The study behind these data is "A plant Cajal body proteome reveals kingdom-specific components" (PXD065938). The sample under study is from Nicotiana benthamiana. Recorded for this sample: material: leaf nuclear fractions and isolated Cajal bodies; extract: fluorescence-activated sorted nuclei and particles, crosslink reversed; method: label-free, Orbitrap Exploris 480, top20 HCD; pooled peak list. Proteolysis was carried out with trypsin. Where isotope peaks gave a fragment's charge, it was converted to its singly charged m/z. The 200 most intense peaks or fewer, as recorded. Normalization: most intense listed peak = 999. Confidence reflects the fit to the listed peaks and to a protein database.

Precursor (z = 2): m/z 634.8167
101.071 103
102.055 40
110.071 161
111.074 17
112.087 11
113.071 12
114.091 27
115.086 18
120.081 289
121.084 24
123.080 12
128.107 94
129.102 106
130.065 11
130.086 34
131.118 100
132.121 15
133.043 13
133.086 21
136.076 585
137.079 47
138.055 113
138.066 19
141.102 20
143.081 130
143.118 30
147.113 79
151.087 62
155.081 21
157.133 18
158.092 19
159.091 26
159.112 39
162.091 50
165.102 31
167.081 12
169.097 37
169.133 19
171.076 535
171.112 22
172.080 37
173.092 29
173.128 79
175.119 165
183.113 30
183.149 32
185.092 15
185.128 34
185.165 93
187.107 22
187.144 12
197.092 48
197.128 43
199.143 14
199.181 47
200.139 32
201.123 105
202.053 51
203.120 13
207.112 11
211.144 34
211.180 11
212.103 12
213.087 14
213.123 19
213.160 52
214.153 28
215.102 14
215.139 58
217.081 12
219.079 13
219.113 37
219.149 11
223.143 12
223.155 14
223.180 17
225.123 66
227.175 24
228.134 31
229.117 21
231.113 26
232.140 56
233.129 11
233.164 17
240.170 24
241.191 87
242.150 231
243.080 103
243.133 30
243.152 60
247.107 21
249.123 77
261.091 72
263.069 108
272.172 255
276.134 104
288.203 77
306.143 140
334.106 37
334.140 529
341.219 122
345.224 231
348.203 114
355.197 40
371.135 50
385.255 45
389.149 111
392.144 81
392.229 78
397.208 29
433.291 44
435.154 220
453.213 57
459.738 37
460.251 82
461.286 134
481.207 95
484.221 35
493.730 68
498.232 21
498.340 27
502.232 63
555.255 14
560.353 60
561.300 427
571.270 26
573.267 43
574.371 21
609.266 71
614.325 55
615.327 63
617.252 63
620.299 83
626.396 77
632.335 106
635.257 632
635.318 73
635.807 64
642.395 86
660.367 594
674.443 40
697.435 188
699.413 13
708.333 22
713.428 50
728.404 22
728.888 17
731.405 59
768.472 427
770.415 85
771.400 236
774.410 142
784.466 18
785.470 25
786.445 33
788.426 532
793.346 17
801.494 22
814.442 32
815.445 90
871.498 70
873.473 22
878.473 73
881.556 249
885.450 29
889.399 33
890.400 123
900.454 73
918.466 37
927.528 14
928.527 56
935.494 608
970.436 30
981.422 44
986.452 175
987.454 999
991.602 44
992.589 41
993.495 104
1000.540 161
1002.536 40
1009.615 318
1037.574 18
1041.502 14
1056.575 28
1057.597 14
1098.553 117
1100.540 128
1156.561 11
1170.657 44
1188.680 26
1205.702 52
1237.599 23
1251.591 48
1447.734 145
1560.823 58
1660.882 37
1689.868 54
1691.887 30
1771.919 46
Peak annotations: 101.071 = imm Q; 112.087 = imm R-NH3; 120.081 = imm F; 121.084 = imm F+i; 136.076 = imm Y; 137.079 = imm Y+i; 143.081 = a2; 158.092 = y1-NH3; 171.076 = b2; 172.080 = b2+i; 175.119 = y1; 232.140 = y2; 306.143 = a3; 334.140 = b3; 345.224 = y3; 453.213 = a4; 459.738 = y8-NH3^2; 460.251 = y4; 481.207 = b4; 561.300 = y5; 609.266 = b5; 660.367 = y6; 708.333 = b6; 770.415 = y7-H2O; 771.400 = y7-NH3; 788.426 = y7; 918.466 = y8-NH3; 935.494 = y8; 1098.553 = y9
First choice: [+26.0157]-SGYFQVTDLGR
Probability correct: 85%
PTMs: an acetaldehyde adduct on the N-terminus
Calculated monoisotopic mass: 1267.6197 Da
Precursor mass error: -0.7 ppm
Backbone bonds with an ion: 9 of 10
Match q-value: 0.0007
Order not shown by the fragments: S1-G2